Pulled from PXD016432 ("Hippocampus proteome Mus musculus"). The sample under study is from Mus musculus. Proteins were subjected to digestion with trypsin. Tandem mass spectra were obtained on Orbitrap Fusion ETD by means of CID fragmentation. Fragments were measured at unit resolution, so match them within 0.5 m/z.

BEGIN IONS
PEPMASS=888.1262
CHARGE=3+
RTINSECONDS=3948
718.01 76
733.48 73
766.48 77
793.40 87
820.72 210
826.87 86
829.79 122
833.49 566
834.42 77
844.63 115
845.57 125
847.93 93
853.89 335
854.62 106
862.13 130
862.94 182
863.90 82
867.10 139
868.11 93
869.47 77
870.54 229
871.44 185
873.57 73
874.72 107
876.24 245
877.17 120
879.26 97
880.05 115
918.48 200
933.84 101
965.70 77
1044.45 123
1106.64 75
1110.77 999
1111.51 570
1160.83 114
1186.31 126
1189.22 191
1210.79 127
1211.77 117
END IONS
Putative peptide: [+57.0215]-LATPTYGDLNHLVSATMSGVTTSLR (prob. 0.25)
Neutral mass: 2661.357 Da
Annotation: y8+ at 820.72, y12+ at 1210.79, y22++ at 1160.83, b18++ at 965.70, y11-NH3+ at 1106.64, b13-H2O++ at 718.01, y12+ 13C at 1211.77